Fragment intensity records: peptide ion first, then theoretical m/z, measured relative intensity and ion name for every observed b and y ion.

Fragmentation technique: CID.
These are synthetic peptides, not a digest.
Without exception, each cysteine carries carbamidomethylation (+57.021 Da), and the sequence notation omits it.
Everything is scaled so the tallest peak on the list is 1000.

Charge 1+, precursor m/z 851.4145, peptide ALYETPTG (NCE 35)
274.140,80 = y3
348.192,30 = b3
375.187,120 = y4
477.234,40 = b4
504.230,40 = y5
578.282,1000 = b5
667.293,80 = y6
675.335,40 = b6
776.383,120 = b7

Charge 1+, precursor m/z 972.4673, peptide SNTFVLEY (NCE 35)
303.130,25 = b3
424.208,25 = y3
450.198,37 = b4
523.276,74 = y4
549.267,346 = b5
662.351,383 = b6
670.345,49 = y5
771.392,62 = y6
791.393,1000 = b7

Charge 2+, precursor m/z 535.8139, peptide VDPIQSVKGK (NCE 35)
204.134,10 = y2
215.103,20 = b2
428.766,1000 = y8++
486.280,80 = y9++
518.330,60 = y5
646.388,90 = y6
759.472,20 = y7
856.525,80 = y8

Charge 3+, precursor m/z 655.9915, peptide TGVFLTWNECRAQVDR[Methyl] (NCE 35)
189.135,20 = y1
258.145,110 = b3
304.162,20 = y2
379.717,20 = y6++
403.230,20 = y3
405.213,70 = b4
459.732,70 = y7++
518.297,160 = b5
524.254,90 = y8++
531.289,50 = y4
581.275,250 = y9++
602.326,50 = y5
619.345,120 = b6
674.315,410 = y10++
682.824,50 = b11++
718.343,30 = b12++
724.839,890 = y11++
758.427,30 = y6
781.381,600 = y12++
782.372,80 = b13++
805.424,80 = b7
831.906,30 = b14++
854.915,1000 = y13++
889.420,50 = b15++
904.449,100 = y14++
918.457,50 = y7
919.467,20 = b8
932.960,20 = y15++
1048.510,30 = b9